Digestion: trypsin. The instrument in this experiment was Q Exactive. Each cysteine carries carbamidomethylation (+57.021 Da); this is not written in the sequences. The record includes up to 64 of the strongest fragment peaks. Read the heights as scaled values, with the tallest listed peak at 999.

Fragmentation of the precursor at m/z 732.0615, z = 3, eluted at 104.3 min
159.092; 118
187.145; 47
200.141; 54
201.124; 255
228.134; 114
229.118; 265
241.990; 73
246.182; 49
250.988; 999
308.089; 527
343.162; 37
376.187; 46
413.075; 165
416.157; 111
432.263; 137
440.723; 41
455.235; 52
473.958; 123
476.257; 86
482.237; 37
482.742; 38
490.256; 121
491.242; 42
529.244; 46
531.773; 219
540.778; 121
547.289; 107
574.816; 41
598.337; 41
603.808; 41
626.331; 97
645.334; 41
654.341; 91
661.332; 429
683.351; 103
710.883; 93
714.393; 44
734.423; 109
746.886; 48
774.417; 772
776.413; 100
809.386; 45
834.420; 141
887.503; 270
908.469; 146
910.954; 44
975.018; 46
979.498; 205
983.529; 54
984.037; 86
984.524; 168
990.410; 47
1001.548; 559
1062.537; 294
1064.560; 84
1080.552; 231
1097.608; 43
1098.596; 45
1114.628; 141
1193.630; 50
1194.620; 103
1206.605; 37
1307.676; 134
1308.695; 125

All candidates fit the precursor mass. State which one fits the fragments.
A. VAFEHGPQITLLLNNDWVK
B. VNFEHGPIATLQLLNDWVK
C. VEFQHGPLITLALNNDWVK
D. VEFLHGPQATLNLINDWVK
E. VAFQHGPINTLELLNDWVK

D. The matched b and y ions number 12 for A, 10 for B, 9 for C, 22 for D and 10 for E.

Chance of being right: 0.99
Peaks accounted for:
246.182	y2 +VK
432.263	y3 +W
547.289	y4 +D
661.332	y5 +N
774.417	y6 +I
887.503	y7 +L
1001.548	y8 +N
1114.628	y9 +L
983.529	y17++
229.118	b2 +VE
376.187	b3 +F
626.331	b5 +LH
683.351	b6 +G
908.469	b8 +PQ
979.498	b9 +A
490.256	b9++
1080.552	b10 +T
540.778	b10++
1193.630	b11 +L
1307.676	b12 +N
654.341	b12++
710.883	b13++ +L
984.524	y8-NH3
1097.608	y9-NH3
776.413	y14-NH3++
1062.537	b10-H2O
531.773	b10-H2O++
645.334	b12-H2O++
201.124	a2
598.337	a5
200.141	int. LN-CO
228.134	int. LN
343.162	int. IND
416.157	int. NDW
529.244	int. INDW
159.092	imm. W
984.037	y17++ isotope